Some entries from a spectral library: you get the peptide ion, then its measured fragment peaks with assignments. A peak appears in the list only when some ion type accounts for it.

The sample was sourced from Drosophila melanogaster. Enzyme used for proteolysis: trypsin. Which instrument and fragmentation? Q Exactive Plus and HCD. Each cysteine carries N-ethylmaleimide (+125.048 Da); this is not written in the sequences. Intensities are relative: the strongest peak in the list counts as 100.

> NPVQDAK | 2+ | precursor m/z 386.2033
BEGIN PEAKS
(70.066, 95) <immonium P>,
(72.082, 28) <immonium V>,
(84.045, 13) <immonium Q-NH3>,
(84.081, 56) <immonium K-NH3>,
(87.056, 35) <a_1>,
(129.102, 64) <y_1-H2O>,
(130.086, 17) <y_1-NH3>,
(147.113, 53) <y_1>,
(184.108, 12) <a_2>,
(212.103, 17) <b_2>,
(218.150, 100) <y_2>,
(311.170, 11) <b_3>,
(329.182, 67) <y_6^2+>,
(440.214, 20) <PVQD internal>,
(444.209, 36) <y_4-NH3>,
(461.235, 21) <y_4>,
(560.304, 24) <y_5>
END PEAKS
Estimated confidence: 99%

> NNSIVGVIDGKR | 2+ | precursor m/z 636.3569
BEGIN PEAKS
(175.119, 44) <y_1>,
(229.093, 50) <b_2>,
(298.115, 41) <b_3-H2O>,
(316.126, 31) <b_3>,
(360.235, 28) <y_3>,
(411.199, 35) <b_4-H2O>,
(429.209, 12) <b_4>,
(588.346, 15) <y_5>,
(627.847, 21) <p-NH3^2+>,
(744.437, 71) <y_7>,
(843.505, 100) <y_8>,
(956.587, 24) <y_9>,
(1043.618, 27) <y_10>
END PEAKS
Estimated confidence: 99%

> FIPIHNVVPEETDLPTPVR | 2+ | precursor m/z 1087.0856
BEGIN PEAKS
(175.121, 4) <y_1>,
(183.151, 7) <IP-CO internal>,
(211.145, 3) <IP internal>,
(233.165, 7) <a_2>,
(252.111, 6) <HN internal>,
(261.160, 7) <b_2>,
(348.203, 11) <PIH internal>,
(351.178, 6) <HNV internal>,
(358.213, 7) <b_3>,
(450.246, 11) <HNVV internal>,
(462.246, 10) <PIHN internal>,
(561.315, 24) <PIHNV internal>,
(569.341, 9) <y_5>,
(580.362, 4) <a_5>,
(608.356, 11) <b_5>,
(660.383, 36) <PIHNVV internal>,
(682.425, 31) <y_6>,
(722.400, 9) <b_6>,
(821.467, 16) <b_7>,
(851.942, 27) <y_15^2+>,
(898.498, 5) <y_8>,
(920.535, 24) <b_8>,
(948.005, 4) <y_17-H2O^2+>,
(948.503, 6) <y_17-NH3^2+>,
(957.010, 73) <y_17^2+>,
(1078.579, 4) <p-NH3^2+>,
(1253.638, 100) <y_11>,
(1352.706, 41) <y_12>,
(1451.775, 16) <y_13>,
(1491.747, 5) <b_13>,
(1565.817, 33) <y_14>,
(1702.876, 16) <y_15>,
(1913.016, 5) <y_17>
END PEAKS
Estimated confidence: 99%

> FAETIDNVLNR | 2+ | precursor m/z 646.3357
BEGIN PEAKS
(102.055, 16) <immonium E>,
(120.081, 100) <immonium F>,
(175.119, 27) <y_1>,
(187.144, 8) <TI-CO internal>,
(191.118, 77) <a_2>,
(201.087, 9) <AE internal>,
(213.088, 11) <ET-H2O internal>,
(215.139, 6) <TI internal>,
(219.113, 83) <b_2>,
(231.098, 9) <ET internal>,
(284.125, 6) <AET-H2O internal>,
(289.162, 20) <y_2>,
(302.135, 6) <AET internal>,
(348.155, 17) <b_3>,
(402.246, 33) <y_3>,
(431.193, 13) <b_4-H2O>,
(449.203, 17) <b_4>,
(501.315, 11) <y_4>,
(615.357, 34) <y_5>,
(730.385, 98) <y_6>,
(843.468, 49) <y_7>,
(944.516, 66) <y_8>,
(1055.545, 14) <y_9-H2O>,
(1073.561, 51) <y_9>,
(1144.596, 11) <y_10>
END PEAKS
Estimated confidence: 99%

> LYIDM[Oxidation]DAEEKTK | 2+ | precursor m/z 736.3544
BEGIN PEAKS
(129.103, 72) <y_1-H2O>,
(136.076, 47) <immonium Y>,
(147.113, 49) <y_1>,
(248.160, 17) <y_2>,
(249.160, 95) <a_2>,
(277.155, 100) <b_2>,
(541.738, 21) <y_9^2+>,
(598.280, 74) <y_10^2+>,
(679.812, 24) <y_11^2+>,
(704.356, 51) <p-CH4SO^2+>,
(705.378, 17) <y_6>,
(903.437, 16) <y_8-CH4SO>,
(1018.467, 34) <y_9-CH4SO>,
(1082.463, 33) <y_9>,
(1195.549, 45) <y_10>
END PEAKS
Estimated confidence: 99%